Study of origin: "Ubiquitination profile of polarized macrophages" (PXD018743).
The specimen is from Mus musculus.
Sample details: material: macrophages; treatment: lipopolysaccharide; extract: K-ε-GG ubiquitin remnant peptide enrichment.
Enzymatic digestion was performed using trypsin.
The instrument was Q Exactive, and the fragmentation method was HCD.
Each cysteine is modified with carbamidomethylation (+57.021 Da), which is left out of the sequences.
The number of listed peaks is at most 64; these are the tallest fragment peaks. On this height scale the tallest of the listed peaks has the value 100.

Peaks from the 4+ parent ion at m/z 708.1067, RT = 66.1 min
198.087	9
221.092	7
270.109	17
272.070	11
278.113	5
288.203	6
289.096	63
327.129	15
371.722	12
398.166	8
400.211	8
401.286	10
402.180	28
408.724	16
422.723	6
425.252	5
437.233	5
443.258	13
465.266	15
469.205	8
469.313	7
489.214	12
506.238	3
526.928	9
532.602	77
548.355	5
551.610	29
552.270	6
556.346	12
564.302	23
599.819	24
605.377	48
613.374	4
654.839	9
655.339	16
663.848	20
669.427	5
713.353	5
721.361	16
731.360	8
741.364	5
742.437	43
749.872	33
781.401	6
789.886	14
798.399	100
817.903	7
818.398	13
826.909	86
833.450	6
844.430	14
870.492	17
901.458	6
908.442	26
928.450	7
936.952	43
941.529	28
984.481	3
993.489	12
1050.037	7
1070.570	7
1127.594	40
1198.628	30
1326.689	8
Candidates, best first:
1) CQLSK[GG]LLGYGPGDQAGEAQHGFLLR, almost certain, 99%
Modified residues: a diglycine remnant of ubiquitin on K5
Backbone bonds with an ion: 22 of 24
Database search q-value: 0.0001
Observed mass: 2828.398 Da
Fragment matches: 221.092: int GY; 270.109: int PGD; 272.070: b2-NH3; 278.113: int GYG; 288.203: y2; 289.096: b2; 327.129: int GPGD; 371.722: y6²⁺; 398.166: int PGDQ; 400.211: y11³⁺; 401.286: y3; 402.180: b3; 422.723: b6²⁺; 425.252: int LSK[GG]-H2O; 443.258: int LSK[GG]; 469.205: int PGDQA; 469.313: int K[GG]LL; 489.214: b4; 532.602: y15³⁺; 548.355: y4; 551.610: y16³⁺; 556.346: int LSK[GG]L; 564.302: y10²⁺; 599.819: y11²⁺; 605.377: y5; 654.839: y12-H2O²⁺; 655.339: y12-NH3²⁺; 663.848: y12²⁺; 721.361: y13²⁺; 741.364: y14-NH3²⁺; 742.437: y6; 749.872: y14²⁺; 789.886: y15-NH3²⁺; 798.399: y15²⁺; 817.903: y16-H2O²⁺; 818.398: y16-NH3²⁺; 826.909: y16²⁺; 844.430: b6; 870.492: y7; 908.442: y17²⁺; 936.952: y18²⁺; 941.529: y8; 984.481: y19-H2O²⁺; 993.489: y19²⁺; 1050.037: y20²⁺; 1070.570: y9; 1127.594: y10; 1198.628: y11; 1326.689: y12